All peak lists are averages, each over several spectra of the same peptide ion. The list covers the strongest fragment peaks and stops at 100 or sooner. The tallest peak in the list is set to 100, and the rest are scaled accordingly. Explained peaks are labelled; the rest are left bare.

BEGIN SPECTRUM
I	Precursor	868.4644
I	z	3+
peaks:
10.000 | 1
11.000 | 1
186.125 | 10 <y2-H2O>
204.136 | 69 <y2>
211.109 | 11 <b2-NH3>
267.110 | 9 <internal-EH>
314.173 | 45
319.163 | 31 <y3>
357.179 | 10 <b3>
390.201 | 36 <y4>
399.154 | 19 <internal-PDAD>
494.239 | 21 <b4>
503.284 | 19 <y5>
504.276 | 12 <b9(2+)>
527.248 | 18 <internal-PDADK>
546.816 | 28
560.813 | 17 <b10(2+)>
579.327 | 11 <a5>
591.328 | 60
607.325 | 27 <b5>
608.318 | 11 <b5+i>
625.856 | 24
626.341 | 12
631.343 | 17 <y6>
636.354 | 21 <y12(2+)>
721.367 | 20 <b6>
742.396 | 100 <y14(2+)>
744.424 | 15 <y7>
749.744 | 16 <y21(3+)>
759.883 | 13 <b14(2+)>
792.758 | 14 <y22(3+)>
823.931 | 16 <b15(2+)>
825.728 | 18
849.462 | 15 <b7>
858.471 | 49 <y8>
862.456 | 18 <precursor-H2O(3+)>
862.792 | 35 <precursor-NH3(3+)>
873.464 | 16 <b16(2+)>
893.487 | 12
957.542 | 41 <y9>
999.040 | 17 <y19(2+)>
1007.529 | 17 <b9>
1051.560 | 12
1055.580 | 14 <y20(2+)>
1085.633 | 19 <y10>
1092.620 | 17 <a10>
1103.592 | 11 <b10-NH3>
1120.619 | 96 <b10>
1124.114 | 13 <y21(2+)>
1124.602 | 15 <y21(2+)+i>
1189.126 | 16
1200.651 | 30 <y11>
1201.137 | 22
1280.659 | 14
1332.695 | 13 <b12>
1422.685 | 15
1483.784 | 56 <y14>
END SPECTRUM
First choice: VQEHLNKTGIPDADKVNIQIADGK 99%
Mods: none | Formula: C112H187N33O38 | Calculated monoisotopic mass: 2602.3715 Da | Share of listed intensity explained: 79% | From protein: Potassium binding protein Kbp (kbp, P0ADE6) | Location: 31-54 | Protein's organism: Escherichia coli

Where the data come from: The biological source of the sample is Escherichia coli. Fragmentation mode: HCD.